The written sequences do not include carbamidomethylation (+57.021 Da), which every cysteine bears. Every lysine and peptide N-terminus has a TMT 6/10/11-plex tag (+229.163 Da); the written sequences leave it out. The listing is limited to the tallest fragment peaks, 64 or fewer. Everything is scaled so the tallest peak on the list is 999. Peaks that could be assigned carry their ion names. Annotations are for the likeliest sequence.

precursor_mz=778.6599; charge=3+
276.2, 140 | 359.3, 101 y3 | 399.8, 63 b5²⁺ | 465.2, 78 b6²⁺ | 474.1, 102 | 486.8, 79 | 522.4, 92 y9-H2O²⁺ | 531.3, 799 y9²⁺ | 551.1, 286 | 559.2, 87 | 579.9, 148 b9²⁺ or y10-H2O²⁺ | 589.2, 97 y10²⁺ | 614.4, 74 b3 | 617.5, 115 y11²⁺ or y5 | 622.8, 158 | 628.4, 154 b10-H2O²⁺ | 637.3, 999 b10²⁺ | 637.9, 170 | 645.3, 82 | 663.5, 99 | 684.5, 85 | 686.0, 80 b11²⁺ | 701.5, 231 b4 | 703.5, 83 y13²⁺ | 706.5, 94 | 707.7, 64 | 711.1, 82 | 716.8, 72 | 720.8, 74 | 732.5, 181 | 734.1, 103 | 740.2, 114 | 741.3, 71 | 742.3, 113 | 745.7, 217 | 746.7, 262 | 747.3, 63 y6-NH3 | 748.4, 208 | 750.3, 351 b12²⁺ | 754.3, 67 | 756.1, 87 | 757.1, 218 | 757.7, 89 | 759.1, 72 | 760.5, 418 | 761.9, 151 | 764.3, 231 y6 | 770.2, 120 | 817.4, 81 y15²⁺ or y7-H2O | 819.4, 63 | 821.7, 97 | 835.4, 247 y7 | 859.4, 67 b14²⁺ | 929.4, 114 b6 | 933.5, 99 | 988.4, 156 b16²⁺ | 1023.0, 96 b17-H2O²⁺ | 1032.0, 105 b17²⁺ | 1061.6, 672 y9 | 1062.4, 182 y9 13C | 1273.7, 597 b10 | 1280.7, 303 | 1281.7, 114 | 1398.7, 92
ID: HSCSPMGDGDPEAM[+15.9949]EESPR 99%
Mods: oxidation on M14
Calculated monoisotopic mass: 2332.9561 Da
Intensity explained: 55%
Bond coverage: 12 of 18
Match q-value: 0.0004
Species: Homo sapiens

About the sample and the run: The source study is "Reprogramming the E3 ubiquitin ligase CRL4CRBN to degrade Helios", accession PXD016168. Source organism: Homo sapiens. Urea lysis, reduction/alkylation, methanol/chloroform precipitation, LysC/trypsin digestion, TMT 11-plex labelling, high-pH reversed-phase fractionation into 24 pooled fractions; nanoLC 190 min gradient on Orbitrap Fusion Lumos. The digest was prepared with trypsin. The instrument was Orbitrap Fusion Lumos, and the fragmentation method was CID. Fragment masses are of low resolution, good to about 0.5 m/z.